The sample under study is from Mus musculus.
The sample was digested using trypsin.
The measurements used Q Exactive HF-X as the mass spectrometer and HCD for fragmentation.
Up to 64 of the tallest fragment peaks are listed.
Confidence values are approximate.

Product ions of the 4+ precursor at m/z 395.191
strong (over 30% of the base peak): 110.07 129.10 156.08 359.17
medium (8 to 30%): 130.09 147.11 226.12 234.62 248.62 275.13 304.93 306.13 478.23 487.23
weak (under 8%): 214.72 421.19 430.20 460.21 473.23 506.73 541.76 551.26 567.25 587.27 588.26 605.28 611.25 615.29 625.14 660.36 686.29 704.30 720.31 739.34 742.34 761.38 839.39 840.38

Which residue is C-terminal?
Lysine [K].

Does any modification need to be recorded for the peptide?
No, there is none to report.

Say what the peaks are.
147.11 y(1), 605.28 y(5), 742.34 y(6), 839.39 y(7), 541.76 y(9)(2+), 359.17 b(3), 248.62 b(4)(2+), 611.25 b(5), 306.13 b(5)(2+), 739.34 b(6), 487.23 b(8)(2+), 551.26 b(9)(2+), 615.29 b(10)(2+), 129.10 y(1)-H2O, 130.09 y(1)-NH3, 460.21 y(4)-NH3, 587.27 y(5)-H2O, 588.26 y(5)-NH3, 478.23 b(8)-H2O(2+), 110.07 Imm-H

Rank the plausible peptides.
- RSDHDKPHQQSDK, very strong, 99%

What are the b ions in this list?
b3, b4, b5, b6, b8, b9 and b10.

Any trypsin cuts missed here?
1, on the C-terminal side of R1.

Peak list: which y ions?
y1, y5, y6, y7 and y9.

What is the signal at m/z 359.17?
For m/z 359.17, the assignment is b(3): the first 3 residues (RSD), charge 1+.